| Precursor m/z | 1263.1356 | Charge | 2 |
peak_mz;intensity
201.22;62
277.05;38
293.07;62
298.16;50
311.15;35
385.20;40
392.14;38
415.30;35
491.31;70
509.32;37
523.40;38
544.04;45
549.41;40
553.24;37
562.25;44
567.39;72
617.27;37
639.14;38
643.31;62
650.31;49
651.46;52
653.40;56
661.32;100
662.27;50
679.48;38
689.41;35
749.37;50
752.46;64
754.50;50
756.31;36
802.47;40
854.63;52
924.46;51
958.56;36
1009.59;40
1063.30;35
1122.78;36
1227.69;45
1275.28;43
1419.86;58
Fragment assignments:
311.15 y2 +EY
277.05 b2 +FE
392.14 b3 +D
679.48 b6 +STV
562.25 b5-H2O
661.32 b6-H2O
662.27 b6-H2O M+1
Interpretation: FEDSTVPTVLGVTVSGPNTLTVEY - tentative
Measured neutral mass: 2524.257 Da

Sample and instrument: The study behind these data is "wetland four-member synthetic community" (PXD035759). A four-species synthetic wetland community (cellulolytic fermenter, sulfate reducer, hydrogenotrophic and acetoclastic methanogens) was grown on cellulose for 7 days, with or without daily sulfate addition, to study cross-feeding and the response to sulfate intrusion. Experimental condition: organism: Ruminiclostridium cellulolyticum + Desulfovibrio vulgaris + Methanospirillum hungatei + Methanosaeta concilii; strain: H10 + Hildenborough + JF-1 + GP6; material: cells (quad-culture cell pellet); medium: modified VM medium with 10 g/L cellulose. The proteins underwent trypsin digestion. The fragmentation method was HCD, and the measurements were made on LTQ Orbitrap Elite. Fragment tolerance: 0.5 m/z.